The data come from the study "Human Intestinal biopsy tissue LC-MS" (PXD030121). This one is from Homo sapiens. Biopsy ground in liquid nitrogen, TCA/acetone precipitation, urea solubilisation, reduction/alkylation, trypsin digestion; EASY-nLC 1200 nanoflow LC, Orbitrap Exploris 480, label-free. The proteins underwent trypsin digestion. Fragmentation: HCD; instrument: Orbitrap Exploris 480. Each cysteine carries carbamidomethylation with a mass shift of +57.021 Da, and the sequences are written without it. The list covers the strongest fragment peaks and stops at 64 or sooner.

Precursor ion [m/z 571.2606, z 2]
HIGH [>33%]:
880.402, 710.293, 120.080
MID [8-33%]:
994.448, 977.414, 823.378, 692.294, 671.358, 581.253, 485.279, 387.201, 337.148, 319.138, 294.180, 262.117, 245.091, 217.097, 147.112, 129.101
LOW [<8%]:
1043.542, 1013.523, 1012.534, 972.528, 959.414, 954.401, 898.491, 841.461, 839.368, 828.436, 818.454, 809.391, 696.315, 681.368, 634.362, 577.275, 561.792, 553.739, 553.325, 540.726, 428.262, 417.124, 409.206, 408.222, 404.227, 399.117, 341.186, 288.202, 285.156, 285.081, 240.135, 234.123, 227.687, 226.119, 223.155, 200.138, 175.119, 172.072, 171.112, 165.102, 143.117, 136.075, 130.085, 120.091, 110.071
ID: FNGLEGDDFK (very strong, 99%)
PTMs: none; Formula: C51H72N12O18; Theoretical neutral mass: 1140.5088 Da; Precursor error: -1.8 ppm; Share of listed intensity explained: 59%; Backbone bonds with an ion: 8 of 9; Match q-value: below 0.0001; From protein: Mucin-2 (MUC2, Q02817); Taxon: Homo sapiens; Precursor neutral mass: 1140.507 Da
Ion assignments:
m/z 147.112: y1
m/z 294.180: y2
m/z 409.206: y3
m/z 581.253: y5
m/z 710.293: y6
m/z 823.378: y7
m/z 880.402: y8
m/z 994.448: y9
m/z 262.117: b2
m/z 319.138: b3
m/z 129.101: y1-18
m/z 130.085: y1-17
m/z 977.414: y9-17
m/z 245.091: b2-17
m/z 234.123: a2
m/z 143.117: GL-28 internal
m/z 171.112: GL internal
m/z 172.072: NG internal
m/z 285.156: NGL internal
m/z 417.124: EGDD internal
m/z 120.080: imm F